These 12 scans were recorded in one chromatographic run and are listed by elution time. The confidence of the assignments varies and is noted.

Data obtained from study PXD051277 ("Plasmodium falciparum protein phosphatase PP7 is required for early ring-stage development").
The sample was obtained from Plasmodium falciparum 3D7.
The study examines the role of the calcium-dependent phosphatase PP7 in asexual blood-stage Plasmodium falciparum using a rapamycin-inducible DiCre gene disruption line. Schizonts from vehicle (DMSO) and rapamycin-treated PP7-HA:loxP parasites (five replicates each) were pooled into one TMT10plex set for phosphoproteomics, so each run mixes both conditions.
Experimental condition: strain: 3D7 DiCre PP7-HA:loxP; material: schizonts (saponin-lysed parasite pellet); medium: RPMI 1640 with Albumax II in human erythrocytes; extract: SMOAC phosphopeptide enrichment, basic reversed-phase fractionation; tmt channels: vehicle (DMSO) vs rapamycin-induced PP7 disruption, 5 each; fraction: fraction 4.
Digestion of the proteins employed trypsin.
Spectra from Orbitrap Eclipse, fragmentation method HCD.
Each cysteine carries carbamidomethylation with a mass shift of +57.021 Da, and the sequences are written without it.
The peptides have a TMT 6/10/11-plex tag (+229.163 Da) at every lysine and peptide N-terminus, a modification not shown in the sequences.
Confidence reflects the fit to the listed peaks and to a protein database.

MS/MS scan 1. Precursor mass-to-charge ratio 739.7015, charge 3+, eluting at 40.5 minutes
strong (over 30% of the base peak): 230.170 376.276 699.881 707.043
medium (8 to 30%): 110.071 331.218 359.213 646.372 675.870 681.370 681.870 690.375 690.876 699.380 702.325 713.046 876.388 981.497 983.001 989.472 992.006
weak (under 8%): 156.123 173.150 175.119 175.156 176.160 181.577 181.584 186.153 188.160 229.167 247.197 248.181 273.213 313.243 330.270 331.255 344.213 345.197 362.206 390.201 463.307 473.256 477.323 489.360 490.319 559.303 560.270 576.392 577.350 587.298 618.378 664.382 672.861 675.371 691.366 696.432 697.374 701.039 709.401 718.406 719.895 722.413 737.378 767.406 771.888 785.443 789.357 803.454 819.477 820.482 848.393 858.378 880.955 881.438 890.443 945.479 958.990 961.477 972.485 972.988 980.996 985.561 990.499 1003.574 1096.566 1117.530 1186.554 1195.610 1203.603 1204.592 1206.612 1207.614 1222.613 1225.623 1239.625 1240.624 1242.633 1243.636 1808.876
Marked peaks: 376.276 is y1 +K, 463.307 is y2 +S, 577.350 is y3 +N, 664.382 is y4 +S, 820.482 is y5 +R, 359.213 is b1 +E, 473.256 is b2 +N, 587.298 is b3 +N, 702.325 is b4 +D, 789.357 is b5 +S, 876.388 is b6 +S, 989.472 is b7 +I, 1117.530 is b8 +Q, 646.372 is y4-H2O, 803.454 is y5-NH3, 709.401 is y11-H3PO4²⁺, 880.955 is y14-H3PO4²⁺, 858.378 is b6-H2O, 1186.554 is b9-H3PO4, 771.888 is b12-H3PO4²⁺, 331.218 is a1, 559.303 is a3, 848.393 is a6, 961.477 is a7, 707.043 is p-H3PO4³⁺, 230.170 is whole tag
Match: ENNDSSIQS[Phospho]IRSNSK
Confidence: almost certain, 98%
Explained intensity: 39%
Protein match: Coronin (PF3D7_1251200, Q8I4S2)
Residues: 525-539

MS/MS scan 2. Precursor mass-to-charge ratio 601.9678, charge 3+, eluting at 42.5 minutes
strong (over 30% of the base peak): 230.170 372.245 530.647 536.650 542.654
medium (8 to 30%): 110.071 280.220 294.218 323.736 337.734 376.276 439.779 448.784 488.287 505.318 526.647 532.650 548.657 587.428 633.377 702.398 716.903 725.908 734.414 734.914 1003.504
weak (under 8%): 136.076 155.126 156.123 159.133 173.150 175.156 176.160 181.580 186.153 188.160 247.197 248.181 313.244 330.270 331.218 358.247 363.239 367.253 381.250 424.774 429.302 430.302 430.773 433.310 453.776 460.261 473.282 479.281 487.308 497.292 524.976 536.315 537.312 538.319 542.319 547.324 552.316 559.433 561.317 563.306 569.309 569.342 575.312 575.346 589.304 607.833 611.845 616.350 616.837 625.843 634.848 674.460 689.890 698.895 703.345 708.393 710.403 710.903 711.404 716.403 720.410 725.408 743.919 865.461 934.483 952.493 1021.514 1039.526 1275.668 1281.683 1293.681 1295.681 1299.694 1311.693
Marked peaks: 376.276 is y1 +K, 505.318 is y2 +E, 633.377 is y3 +Q, 587.428 is b1 +K, 294.218 is b1²⁺, 674.460 is b2 +S, 337.734 is b2²⁺, 487.308 is y2-H2O, 488.287 is y2-NH3, 616.350 is y3-NH3, 702.398 is y4-H3PO4, 865.461 is y5-H3PO4, 372.245 is b3-H3PO4²⁺, 453.776 is b4-H3PO4²⁺, 559.433 is a1, 569.309 is p-H3PO4³⁺, 136.076 is imm(Y), 230.170 is whole tag
Match: KSS[Phospho]YS[Phospho]QEK
Confidence: highly likely, 90%
Explained intensity: 29%
Protein match: Uncharacterized protein (PF3D7_0813000, A0A5K1K7Z9)
Residues: 108-115

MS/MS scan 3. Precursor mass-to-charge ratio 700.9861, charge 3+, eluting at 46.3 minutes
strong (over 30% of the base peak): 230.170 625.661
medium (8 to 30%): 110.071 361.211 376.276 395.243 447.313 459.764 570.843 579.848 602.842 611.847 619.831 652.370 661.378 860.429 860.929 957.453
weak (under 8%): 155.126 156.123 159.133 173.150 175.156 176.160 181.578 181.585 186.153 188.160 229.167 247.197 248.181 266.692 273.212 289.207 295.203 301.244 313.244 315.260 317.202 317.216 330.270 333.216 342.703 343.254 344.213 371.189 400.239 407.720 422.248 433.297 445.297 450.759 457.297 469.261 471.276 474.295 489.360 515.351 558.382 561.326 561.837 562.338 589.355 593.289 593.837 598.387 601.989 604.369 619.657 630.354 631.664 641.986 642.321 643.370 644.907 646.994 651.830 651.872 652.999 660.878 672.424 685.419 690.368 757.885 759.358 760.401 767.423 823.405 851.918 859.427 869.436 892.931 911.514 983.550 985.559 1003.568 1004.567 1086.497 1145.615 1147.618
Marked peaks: 376.276 is y1 +K, 266.692 is y2²⁺ +R, 361.211 is b1 +M, 474.295 is b2 +L, 561.326 is b3 +S, 690.368 is b4 +E, 515.351 is y2-NH3, 333.216 is a1, 230.170 is whole tag
Match: MLSES[Phospho]M[Oxidation]DESSM[Oxidation]RK
Confidence: less likely, 35%
Could also be: MLSESM[Oxidation]DES[Phospho]SM[Oxidation]RK (less likely, 30%); MLSESM[Oxidation]DESS[Phospho]M[Oxidation]RK (less likely, 25%)
Too few site-determining ions to place the modification firmly.
Protein match: PHAX domain-containing protein, putative (PF3D7_1021900, Q8IJI4)
Residues: 1272-1284

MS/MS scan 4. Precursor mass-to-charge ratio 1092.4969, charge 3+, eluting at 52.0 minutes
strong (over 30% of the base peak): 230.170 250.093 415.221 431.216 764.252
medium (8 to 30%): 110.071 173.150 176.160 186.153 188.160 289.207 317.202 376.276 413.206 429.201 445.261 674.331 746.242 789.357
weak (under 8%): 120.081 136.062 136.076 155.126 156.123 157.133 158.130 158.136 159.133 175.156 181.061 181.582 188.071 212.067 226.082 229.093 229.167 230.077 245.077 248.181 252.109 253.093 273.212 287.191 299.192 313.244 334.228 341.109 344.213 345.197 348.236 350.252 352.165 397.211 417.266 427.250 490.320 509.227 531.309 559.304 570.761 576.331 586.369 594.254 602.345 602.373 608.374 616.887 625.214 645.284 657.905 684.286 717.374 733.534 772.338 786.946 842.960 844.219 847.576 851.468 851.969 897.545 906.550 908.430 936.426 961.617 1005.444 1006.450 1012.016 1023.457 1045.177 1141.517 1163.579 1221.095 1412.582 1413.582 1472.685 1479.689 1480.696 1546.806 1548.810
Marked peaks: 376.276 is y1 +K, 733.534 is y2 +K, 847.576 is y3 +N, 961.617 is y4 +N, 317.202 is b1 +S, 445.261 is b2 +Q, 559.304 is b3 +N, 674.331 is b4 +D, 789.357 is b5 +D, 936.426 is b6 +F, 1023.457 is b7 +S, 427.250 is b2-H2O, 772.338 is b5-NH3, 1005.444 is b7-H2O, 289.207 is a1, 417.266 is a2, 531.309 is a3, 908.430 is a6, 120.081 is imm(F), 136.076 is imm(Y), 230.170 is whole tag
Match: SQNDDFSY[Phospho]EDEEEM[Oxidation]NRNNKK
Confidence: about even, 55%
Could also be: SQNDDFS[Phospho]YEDEEEM[Oxidation]NRNNKK (about even, 45%)
Too few site-determining ions to place the modification firmly.
Protein match: Uncharacterized protein (PF3D7_0307700, O97255)
Residues: 1624-1643

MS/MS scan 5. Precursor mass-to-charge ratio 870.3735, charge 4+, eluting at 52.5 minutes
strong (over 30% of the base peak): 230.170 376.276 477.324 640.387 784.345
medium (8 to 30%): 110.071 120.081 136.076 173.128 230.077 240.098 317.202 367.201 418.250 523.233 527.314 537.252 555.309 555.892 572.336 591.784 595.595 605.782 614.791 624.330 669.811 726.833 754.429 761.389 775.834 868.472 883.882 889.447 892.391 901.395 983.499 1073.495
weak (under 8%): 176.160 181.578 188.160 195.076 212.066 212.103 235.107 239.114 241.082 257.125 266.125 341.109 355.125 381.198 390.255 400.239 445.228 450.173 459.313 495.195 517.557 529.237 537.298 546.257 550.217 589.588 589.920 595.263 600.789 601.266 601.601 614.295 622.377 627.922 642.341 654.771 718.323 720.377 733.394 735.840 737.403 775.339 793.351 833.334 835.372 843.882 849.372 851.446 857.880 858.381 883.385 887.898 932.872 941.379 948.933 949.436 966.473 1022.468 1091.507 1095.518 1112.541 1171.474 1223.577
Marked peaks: 376.276 is y1 +K, 477.324 is y2 +T, 640.387 is y3 +Y, 754.429 is y4 +N, 868.472 is y5 +N, 983.499 is y6 +D, 1112.541 is y7 +E, 317.202 is b1 +S, 418.250 is b2 +T, 555.309 is b3 +H, 459.313 is y2-H2O, 622.377 is y3-H2O, 737.403 is y4-NH3, 851.446 is y5-NH3, 966.473 is y6-NH3, 1095.518 is y7-NH3, 1223.577 is y8-NH3, 400.239 is b2-H2O, 537.298 is b3-H2O, 624.330 is b4-H3PO4, 761.389 is b5-H3PO4, 381.198 is b5-H3PO4²⁺, 889.447 is b6-H3PO4, 445.228 is b6-H3PO4²⁺, 1091.507 is b8-H3PO4, 1171.474 is b8-H2O, 546.257 is b8-H3PO4²⁺, 614.791 is b9-H3PO4²⁺, 654.771 is b9-H2O²⁺, 735.840 is b11-H3PO4²⁺, 793.351 is b12-H3PO4²⁺, 833.334 is b12-H2O²⁺, 390.255 is a2, 527.314 is a3, 230.077 is int(ND), 239.114 is int(TH), 257.125 is int(QQ), 266.125 is int(HQ), 495.195 is int(DHQN), 110.071 is imm(H), 120.081 is imm(F), 136.076 is imm(Y), 230.170 is whole tag
Match: STHS[Phospho]HQSDHQNDFS[Phospho]LQQEDNNYTK
Confidence: almost certain, 98%
Explained intensity: 57%
Protein match: acetate--CoA ligase (PF3D7_0627800, C6KTB4)
Residues: 300-323

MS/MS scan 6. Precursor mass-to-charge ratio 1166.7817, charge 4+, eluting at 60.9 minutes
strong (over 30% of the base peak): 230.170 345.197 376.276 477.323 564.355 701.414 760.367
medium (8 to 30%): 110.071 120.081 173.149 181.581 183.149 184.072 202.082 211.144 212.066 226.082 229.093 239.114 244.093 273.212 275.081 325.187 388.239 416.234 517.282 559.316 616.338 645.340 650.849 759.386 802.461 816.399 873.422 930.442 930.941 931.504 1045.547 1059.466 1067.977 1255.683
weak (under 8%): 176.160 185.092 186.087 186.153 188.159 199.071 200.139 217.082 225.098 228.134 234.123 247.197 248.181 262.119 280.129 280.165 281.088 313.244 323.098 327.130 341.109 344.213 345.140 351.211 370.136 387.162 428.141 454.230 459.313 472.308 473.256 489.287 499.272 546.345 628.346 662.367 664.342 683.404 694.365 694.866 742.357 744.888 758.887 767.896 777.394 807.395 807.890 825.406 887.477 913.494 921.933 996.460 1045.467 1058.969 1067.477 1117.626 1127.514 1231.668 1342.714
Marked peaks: 376.276 is y1 +K, 477.323 is y2 +T, 564.355 is y3 +S, 701.414 is y4 +H, 351.211 is y4²⁺, 802.461 is y5 +T, 931.504 is y6 +E, 1045.547 is y7 +N, 1255.683 is y9 +PI, 628.346 is y9²⁺, 1342.714 is y10 +S, 345.197 is b1 +D, 416.234 is b2 +A, 517.282 is b3 +T, 645.340 is b4 +Q, 760.367 is b5 +D, 1117.626 is b6 +K, 559.316 is b6²⁺, 1231.668 is b7 +N, 616.338 is b7²⁺, 459.313 is y2-H2O, 546.345 is y3-H2O, 683.404 is y4-H2O, 913.494 is y6-H2O, 499.272 is b3-H2O, 742.357 is b5-H2O, 650.849 is b8-H3PO4²⁺, 694.365 is b9-H3PO4²⁺, 758.887 is b10-H3PO4²⁺, 816.399 is b11-H3PO4²⁺, 873.422 is b12-H3PO4²⁺, 930.442 is b13-H3PO4²⁺, 1067.477 is b15-H3PO4²⁺, 388.239 is a2, 489.287 is a3, 183.149 is int(PI-CO), 184.072 is int(SN-H2O), 185.092 is int(SP), 186.087 is int(NA), 199.071 is int(SE-H2O), 200.139 is int(NI-CO), 202.082 is int(SN), 211.144 is int(PI), 217.082 is int(SE), 225.098 is int(HS), 228.134 is int(NI), 229.093 is int(NN), 234.123 is int(NF-CO), 239.114 is int(TH), 244.093 is int(QD), 262.119 is int(NF), 275.081 is int(NC), 325.187 is int(PIN), 327.130 is int(TQD-H2O), 345.140 is int(TQD), 387.162 is int(SNNA), 454.230 is int(PINE), 472.308 is int(KN), 110.071 is imm(H), 120.081 is imm(F), 230.170 is whole tag, 694.866 is b9-H3PO4²⁺ isotope, 759.386 is b10-H3PO4²⁺ isotope, 930.941 is b13-H3PO4²⁺ isotope, 1067.977 is b15-H3PO4²⁺ isotope
Match: DATQDKNS[Phospho]SEDNNCNFSENNISNNASPINETHSTK
Confidence: highly likely, 90%
Could also be: DATQDKNSS[Phospho]EDNNCNFSENNISNNASPINETHSTK (less likely, 10%)
Too few site-determining ions to place the modification firmly.
Explained intensity: 83%
Protein match: RNA (Uracil-5-)methyltransferase, putative (PF3D7_1133800, Q8II27)
Residues: 484-518

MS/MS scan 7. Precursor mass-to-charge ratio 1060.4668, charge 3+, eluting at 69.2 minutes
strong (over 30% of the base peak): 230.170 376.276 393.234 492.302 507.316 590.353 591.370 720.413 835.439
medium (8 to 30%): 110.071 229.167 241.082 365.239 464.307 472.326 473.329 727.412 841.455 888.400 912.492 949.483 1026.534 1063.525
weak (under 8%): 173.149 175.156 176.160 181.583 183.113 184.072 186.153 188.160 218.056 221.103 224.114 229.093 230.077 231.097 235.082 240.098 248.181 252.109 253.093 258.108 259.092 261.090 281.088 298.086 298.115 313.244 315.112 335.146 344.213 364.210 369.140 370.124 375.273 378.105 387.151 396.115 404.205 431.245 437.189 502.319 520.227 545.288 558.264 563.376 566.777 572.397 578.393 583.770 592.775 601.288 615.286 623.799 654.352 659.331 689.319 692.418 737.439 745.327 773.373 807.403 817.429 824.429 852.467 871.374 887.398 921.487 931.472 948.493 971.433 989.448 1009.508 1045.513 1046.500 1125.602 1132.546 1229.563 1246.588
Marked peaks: 376.276 is y1 +K, 507.316 is y2 +M, 654.352 is y3 +M[Oxidation], 659.331 is y9²⁺, 393.234 is b1 +Y, 492.302 is b2 +V, 591.370 is b3 +V, 720.413 is b4 +E, 835.439 is b5 +D, 949.483 is b6 +N, 1063.525 is b7 +N, 590.353 is y3-CH4SO, 727.412 is y4-CH4SO, 841.455 is y5-CH4SO, 912.492 is y6-CH4SO, 1026.534 is y7-CH4SO, 1125.602 is y8-CH4SO, 817.429 is b5-H2O, 931.472 is b6-H2O, 1045.513 is b7-H2O, 1046.500 is b7-NH3, 1132.546 is b8-H3PO4, 1246.588 is b9-H3PO4, 365.239 is a1, 464.307 is a2, 563.376 is a3, 692.418 is a4, 921.487 is a6, 224.114 is int(NH-CO), 229.093 is int(NN), 230.077 is int(DN), 231.097 is int(EE-CO), 240.098 is int(EQ-H2O), 241.082 is int(EE-H2O), 252.109 is int(NH), 258.108 is int(EQ), 259.092 is int(EE), 261.090 is int(ME), 369.140 is int(EEQ-H2O), 387.151 is int(EEQ), 437.189 is int(NANH), 110.071 is imm(H), 230.170 is whole tag
Match: YVVEDNNS[Phospho]NMEEEQVNANHM[Oxidation]MK
Confidence: almost certain, 98%
Explained intensity: 73%

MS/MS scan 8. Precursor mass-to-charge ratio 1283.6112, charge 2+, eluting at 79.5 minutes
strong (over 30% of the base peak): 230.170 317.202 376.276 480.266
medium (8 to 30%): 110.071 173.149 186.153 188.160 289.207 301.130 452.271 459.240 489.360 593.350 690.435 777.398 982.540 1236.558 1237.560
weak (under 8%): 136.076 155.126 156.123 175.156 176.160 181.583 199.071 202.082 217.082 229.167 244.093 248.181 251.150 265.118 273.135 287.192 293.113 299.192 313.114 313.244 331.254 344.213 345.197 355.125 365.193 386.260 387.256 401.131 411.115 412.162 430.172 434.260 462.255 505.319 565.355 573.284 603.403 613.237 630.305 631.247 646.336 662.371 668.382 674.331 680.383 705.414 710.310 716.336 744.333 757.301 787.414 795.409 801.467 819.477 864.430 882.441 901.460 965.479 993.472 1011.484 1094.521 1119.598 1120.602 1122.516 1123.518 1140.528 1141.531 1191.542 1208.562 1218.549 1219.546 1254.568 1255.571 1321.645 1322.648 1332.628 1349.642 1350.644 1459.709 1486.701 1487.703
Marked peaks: 376.276 is y1 +K, 489.360 is y2 +I, 603.403 is y3 +N, 690.435 is y4 +S, 819.477 is y5 +E, 982.540 is y6 +Y, 1119.598 is y7 +H, 317.202 is b1 +S, 480.266 is b2 +Y, 593.350 is b3 +I, 680.383 is b4 +S, 795.409 is b5 +D, 801.467 is y5-H2O, 462.255 is b2-H2O, 662.371 is b4-H2O, 777.398 is b5-H2O, 864.430 is b6-H3PO4, 993.472 is b7-H3PO4, 1122.516 is b8-H3PO4, 1236.558 is b9-H3PO4, 1349.642 is b10-H3PO4, 1486.701 is b11-H3PO4, 289.207 is a1, 452.271 is a2, 565.355 is a3, 199.071 is int(ES-H2O), 202.082 is int(SN), 217.082 is int(ES), 244.093 is int(EN), 251.150 is int(IH), 265.118 is int(YE-CO), 273.135 is int(HY-CO), 293.113 is int(YE), 301.130 is int(HY), 365.193 is int(NIH), 412.162 is int(HYE-H2O), 430.172 is int(HYE), 110.071 is imm(H), 136.076 is imm(Y), 230.170 is whole tag, 1120.602 is y7 isotope, 1123.518 is b8-H3PO4 isotope, 1237.560 is b9-H3PO4 isotope, 1350.644 is b10-H3PO4 isotope, 1487.703 is b11-H3PO4 isotope
Match: SYISDS[Phospho]EENIHYESNIK
Confidence: almost certain, 98%
Explained intensity: 74%
Protein match: Basal complex protein BCP1 (PF3D7_1436200, Q8ILA2)
Residues: 813-829

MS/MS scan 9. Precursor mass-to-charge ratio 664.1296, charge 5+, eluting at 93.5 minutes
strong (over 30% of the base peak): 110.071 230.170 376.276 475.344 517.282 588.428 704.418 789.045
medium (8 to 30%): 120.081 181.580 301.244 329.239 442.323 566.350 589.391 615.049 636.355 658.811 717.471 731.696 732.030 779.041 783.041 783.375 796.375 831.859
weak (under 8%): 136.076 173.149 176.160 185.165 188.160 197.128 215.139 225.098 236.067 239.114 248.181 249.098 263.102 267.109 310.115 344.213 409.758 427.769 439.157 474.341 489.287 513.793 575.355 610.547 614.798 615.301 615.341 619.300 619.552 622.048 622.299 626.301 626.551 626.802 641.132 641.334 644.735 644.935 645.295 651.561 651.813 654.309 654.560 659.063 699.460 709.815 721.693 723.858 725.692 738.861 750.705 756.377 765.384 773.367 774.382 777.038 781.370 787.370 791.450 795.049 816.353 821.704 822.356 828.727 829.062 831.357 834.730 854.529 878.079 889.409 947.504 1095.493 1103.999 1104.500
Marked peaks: 376.276 is y1 +K, 475.344 is y2 +V, 588.428 is y3 +I, 717.471 is y4 +E, 854.529 is y5 +H, 427.769 is y5²⁺, 513.793 is y7²⁺ +GD, 329.239 is b1 +V, 442.323 is b2 +L, 589.391 is b3 +F, 704.418 is b4 +D, 791.450 is b5 +S, 821.704 is b17³⁺, 699.460 is y4-H2O, 947.504 is b7-H3PO4, 738.861 is b11-H3PO4²⁺, 796.375 is b12-H3PO4²⁺, 301.244 is a1, 239.114 is int(HE-CO), 249.098 is int(HE-H2O), 263.102 is int(FD), 267.109 is int(HE), 310.115 is int(GDH), 439.157 is int(GDHE), 110.071 is imm(H), 120.081 is imm(F), 230.170 is whole tag
Match: VLFDSS[Phospho]SEREDDEKDGDHEIVK
Confidence: about even, 55%
Could also be: VLFDSSS[Phospho]EREDDEKDGDHEIVK (about even, 40%)
Too few site-determining ions to place the modification firmly.
Protein match: ATP-dependent RNA helicase DDX60, putative (PF3D7_0903400, Q8I3B4)
Residues: 819-840

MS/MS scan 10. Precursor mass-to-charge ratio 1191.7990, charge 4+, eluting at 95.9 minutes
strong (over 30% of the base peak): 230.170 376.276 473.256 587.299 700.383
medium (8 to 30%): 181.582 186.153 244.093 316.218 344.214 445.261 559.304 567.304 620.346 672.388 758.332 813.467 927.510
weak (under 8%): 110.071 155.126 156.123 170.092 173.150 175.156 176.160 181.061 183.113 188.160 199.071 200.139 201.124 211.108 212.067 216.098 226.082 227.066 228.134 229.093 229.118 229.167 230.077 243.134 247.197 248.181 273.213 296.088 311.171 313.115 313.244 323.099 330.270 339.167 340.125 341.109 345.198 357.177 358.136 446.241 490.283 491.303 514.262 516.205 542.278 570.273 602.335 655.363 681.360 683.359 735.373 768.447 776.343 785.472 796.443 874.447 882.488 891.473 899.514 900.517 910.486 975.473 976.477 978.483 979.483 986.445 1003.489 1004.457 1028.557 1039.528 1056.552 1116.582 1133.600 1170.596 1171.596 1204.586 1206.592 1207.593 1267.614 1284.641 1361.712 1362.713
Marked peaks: 376.276 is y1 +K, 491.303 is y2 +D, 620.346 is y3 +E, 735.373 is y4 +D, 891.473 is y5 +R, 446.241 is y5²⁺, 1133.600 is y7 +LE, 567.304 is y7²⁺, 1361.712 is y9 +LD, 681.360 is y9²⁺, 344.214 is b1 +N, 473.256 is b2 +E, 587.299 is b3 +N, 700.383 is b4 +L, 813.467 is b5 +L, 927.510 is b6 +N, 1056.552 is b7 +E, 1170.596 is b8 +N, 1284.641 is b9 +N, 602.335 is y3-H2O, 874.447 is y5-NH3, 1003.489 is y6-NH3, 1116.582 is y7-NH3, 570.273 is b3-NH3, 683.359 is b4-NH3, 796.443 is b5-NH3, 910.486 is b6-NH3, 1039.528 is b7-NH3, 1267.614 is b9-NH3, 316.218 is a1, 445.261 is a2, 559.304 is a3, 672.388 is a4, 785.472 is a5, 899.514 is a6, 1028.557 is a7, 200.139 is int(NL-CO), 201.124 is int(DL-CO), 216.098 is int(EN-CO), 226.082 is int(EN-H2O), 228.134 is int(NL), 229.093 is int(NN), 229.118 is int(DL), 230.077 is int(DN), 243.134 is int(LE), 244.093 is int(EN), 339.167 is int(ENL-H2O), 340.125 is int(NEN-H2O), 357.177 is int(ENL), 358.136 is int(NEN), 514.262 is int(DLER), 516.205 is int(RDED), 230.170 is whole tag, 900.517 is a6 isotope, 1171.596 is b8 isotope, 1362.713 is y9 isotope
Match: NENLLNENNM[Oxidation]DNINMQEKS[Phospho]ETEEDLDLERDEDK
Confidence: about even, 40%
Could also be: NENLLNENNMDNINM[Oxidation]QEKS[Phospho]ETEEDLDLERDEDK (less likely, 35%); NENLLNENNM[Oxidation]DNINMQEKSET[Phospho]EEDLDLERDEDK (less likely, 25%)
Too few site-determining ions to place the modification firmly.
Protein match: protein-serine/threonine phosphatase (PF3D7_1138500, Q8IHY0)
Residues: 821-853

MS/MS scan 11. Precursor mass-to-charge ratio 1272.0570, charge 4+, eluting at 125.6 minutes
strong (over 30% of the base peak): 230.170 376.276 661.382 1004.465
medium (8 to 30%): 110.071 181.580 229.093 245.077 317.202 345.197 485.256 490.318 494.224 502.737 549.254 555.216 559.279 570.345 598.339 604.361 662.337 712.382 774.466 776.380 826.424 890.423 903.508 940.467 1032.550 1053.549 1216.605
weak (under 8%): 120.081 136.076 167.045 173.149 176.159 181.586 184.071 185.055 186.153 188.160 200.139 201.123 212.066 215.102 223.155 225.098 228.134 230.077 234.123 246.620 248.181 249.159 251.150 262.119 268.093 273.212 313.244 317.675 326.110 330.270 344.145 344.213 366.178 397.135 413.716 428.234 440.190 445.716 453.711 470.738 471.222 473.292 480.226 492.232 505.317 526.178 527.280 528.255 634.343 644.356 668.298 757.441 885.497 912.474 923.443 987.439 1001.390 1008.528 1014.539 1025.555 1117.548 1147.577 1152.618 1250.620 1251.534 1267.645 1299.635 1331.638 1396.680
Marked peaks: none
Match: unidentified

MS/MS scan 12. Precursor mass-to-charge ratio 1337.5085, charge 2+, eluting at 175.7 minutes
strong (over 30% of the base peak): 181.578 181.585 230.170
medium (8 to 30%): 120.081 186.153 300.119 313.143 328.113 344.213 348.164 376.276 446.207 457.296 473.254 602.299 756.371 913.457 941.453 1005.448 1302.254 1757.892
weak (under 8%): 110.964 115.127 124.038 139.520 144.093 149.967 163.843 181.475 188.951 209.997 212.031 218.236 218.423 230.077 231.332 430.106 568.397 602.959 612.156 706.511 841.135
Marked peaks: 344.213 is b1 +N, 473.254 is b2 +E, 602.299 is b3 +E, 1005.448 is b7, 756.371 is b5-CH4SO, 941.453 is b7-CH4SO, 120.081 is imm(F), 230.170 is whole tag
Match: NEEM[Oxidation]AANY[Phospho]LFENMNDFTS[Phospho]E
Confidence: less likely, 25%
Could also be: NEEM[Oxidation]AANYLFENMNDFT[Phospho]S[Phospho]E (less likely, 20%); NEEM[Oxidation]AANY[Phospho]LFENMNDFT[Phospho]SE (less likely, 15%)
Too few site-determining ions to place the modification firmly.